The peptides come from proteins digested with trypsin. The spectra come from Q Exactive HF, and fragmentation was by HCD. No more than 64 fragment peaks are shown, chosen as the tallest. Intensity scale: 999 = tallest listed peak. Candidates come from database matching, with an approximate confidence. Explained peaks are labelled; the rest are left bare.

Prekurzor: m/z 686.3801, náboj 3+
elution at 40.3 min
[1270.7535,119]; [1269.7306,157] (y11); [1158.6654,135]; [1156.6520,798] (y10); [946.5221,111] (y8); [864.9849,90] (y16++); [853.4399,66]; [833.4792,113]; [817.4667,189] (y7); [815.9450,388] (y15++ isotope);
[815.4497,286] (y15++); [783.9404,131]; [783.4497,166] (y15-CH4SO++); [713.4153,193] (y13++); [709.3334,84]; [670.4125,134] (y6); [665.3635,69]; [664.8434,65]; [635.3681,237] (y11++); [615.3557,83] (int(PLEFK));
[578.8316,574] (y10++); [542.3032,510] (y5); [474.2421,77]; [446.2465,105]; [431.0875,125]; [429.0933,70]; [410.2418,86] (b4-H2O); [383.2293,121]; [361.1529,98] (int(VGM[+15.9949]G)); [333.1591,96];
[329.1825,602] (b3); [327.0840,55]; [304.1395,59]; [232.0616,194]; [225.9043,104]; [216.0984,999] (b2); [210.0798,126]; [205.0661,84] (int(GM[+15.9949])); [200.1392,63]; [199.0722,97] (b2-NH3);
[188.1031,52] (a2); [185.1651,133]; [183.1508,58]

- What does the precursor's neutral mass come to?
  Subtract 1.00728 from the m/z and multiply the result by 3: 2056.118 Da.

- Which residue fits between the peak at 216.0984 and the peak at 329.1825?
  The peaks are 113.0841 apart, matching leucine or isoleucine (L/I) with residue mass 113.0841.

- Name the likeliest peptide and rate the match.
  - TNLVGM[+15.9949]GVLPLEFKPGVNR - 0.99

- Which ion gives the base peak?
  The ion b2 gives the peak at m/z 216.0984; it corresponds to the first 2 residues (TN), charge 1+.